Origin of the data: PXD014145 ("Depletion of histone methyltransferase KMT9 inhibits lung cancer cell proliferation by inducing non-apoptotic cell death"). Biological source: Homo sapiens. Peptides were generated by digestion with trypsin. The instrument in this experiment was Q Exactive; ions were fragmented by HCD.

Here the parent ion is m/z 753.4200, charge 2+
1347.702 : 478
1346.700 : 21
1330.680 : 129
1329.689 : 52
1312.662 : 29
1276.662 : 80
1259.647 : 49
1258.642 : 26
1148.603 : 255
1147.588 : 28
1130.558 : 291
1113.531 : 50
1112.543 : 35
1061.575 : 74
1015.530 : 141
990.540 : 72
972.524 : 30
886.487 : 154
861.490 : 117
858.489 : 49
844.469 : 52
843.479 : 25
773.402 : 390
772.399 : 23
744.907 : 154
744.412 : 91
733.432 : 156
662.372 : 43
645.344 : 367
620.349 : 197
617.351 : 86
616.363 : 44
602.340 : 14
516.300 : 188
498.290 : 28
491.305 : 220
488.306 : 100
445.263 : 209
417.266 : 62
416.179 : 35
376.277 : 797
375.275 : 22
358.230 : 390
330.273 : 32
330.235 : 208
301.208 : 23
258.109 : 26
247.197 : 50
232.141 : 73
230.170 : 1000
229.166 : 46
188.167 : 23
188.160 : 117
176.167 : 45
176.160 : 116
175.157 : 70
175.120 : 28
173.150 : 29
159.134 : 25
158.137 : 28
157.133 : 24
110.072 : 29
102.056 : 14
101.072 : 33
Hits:
1) (+229.16)-QSAEQLEDK(+229.16), strong
Theoretical neutral mass: 1504.8139 Da
Precursor error: +7.7 ppm
Share of listed intensity explained: 77%
Bond coverage: 8 of 8
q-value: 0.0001
Precursor neutral mass: 1504.825 Da
Order not fixed by the main ion series: none
Fragment assignments: cleaved tag at 230.170; y1 at 376.277; b1 at 358.230; b5 at 773.402; b4 at 645.344; b8 at 1130.558; y8 at 1148.603; y2 at 491.305; b2 at 445.263; a1 at 330.235; y3 at 620.349; b3 at 516.300; y4 at 733.432; b6 at 886.487; parent-NH3^2 at 744.907; b7 at 1015.530; y5 at 861.490; a3 at 488.306; parent-H2O^2 at 744.412; a4 at 617.351; y7 at 1061.575; y6 at 990.540; a2 at 417.266; y5-NH3 at 844.469; b8-NH3 at 1113.531; a6 at 858.489; int SAEQ at 416.179; b8-H2O at 1112.543; imm Q at 101.072; y6-H2O at 972.524; b3-H2O at 498.290; int EQ at 258.109; y5-H2O at 843.479; y3-H2O at 602.340; imm E at 102.056